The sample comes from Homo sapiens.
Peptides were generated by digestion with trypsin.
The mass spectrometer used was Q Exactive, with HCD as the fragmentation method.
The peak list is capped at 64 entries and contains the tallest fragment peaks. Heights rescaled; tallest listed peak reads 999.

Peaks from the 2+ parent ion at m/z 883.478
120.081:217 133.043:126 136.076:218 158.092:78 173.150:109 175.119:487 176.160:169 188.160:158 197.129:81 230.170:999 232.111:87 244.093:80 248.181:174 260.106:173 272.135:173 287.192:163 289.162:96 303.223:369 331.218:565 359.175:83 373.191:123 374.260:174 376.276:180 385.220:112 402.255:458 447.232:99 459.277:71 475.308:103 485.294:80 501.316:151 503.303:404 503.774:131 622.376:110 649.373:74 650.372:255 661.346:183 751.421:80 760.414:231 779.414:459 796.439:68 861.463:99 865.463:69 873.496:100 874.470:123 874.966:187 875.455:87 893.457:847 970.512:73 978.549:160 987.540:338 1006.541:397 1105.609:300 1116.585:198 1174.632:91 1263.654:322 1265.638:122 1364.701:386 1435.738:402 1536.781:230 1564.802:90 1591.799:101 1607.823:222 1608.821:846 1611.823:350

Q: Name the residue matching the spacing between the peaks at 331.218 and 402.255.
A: Observed 71.037, residue mass 71.037, matched to alanine (A).

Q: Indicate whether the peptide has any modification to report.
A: Yes, record a TMT 6/10/11-plex tag on the N-terminus and carbamidomethylation on C9.

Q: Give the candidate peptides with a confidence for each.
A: [TMT6plex]-TATFENIVC[Carbamidomethyl]VLNR (high)

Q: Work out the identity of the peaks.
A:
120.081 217 Imm-F
133.043 126 Imm-C(cam)
136.076 218 ?
158.092 78 y1-NH3
173.150 109 ?
175.119 487 y1
176.160 169 ?
188.160 158 ?
197.129 81 ?
230.170 999 whole tag
232.111 87 internal-VC[Carbamidomethyl]-CO
244.093 80 internal-EN
248.181 174 ?
260.106 173 internal-VC[Carbamidomethyl]
272.135 173 y2-NH3
287.192 163 ?
289.162 96 y2
303.223 369 a1
331.218 565 b1
359.175 83 internal-VC[Carbamidomethyl]V
373.191 123 internal-IVC[Carbamidomethyl]
374.260 174 a2
376.276 180 ?
385.220 112 y3-NH3
402.255 458 b2
447.232 99 ?
459.277 71 ?
475.308 103 a3
485.294 80 b3-H2O
501.316 151 y4
503.303 404 b3
503.774 131 ?
622.376 110 a4
649.373 74 ?
650.372 255 b4
661.346 183 y5
751.421 80 a5
760.414 231 y6
779.414 459 b5
796.439 68 ?
861.463 99 ?
865.463 69 a6
873.496 100 y7
874.470 123 precursor-H2O^2
874.966 187 precursor-NH3^2
875.455 87 ?
893.457 847 b6
970.512 73 y8-NH3
978.549 160 a7
987.540 338 y8
1006.541 397 b7
1105.609 300 b8
1116.585 198 y9
1174.632 91 ?
1263.654 322 y10
1265.638 122 b9
1364.701 386 b10
1435.738 402 y12
1536.781 230 ?
1564.802 90 ?
1591.799 101 ?
1607.823 222 ?
1608.821 846 ?
1611.823 350 ?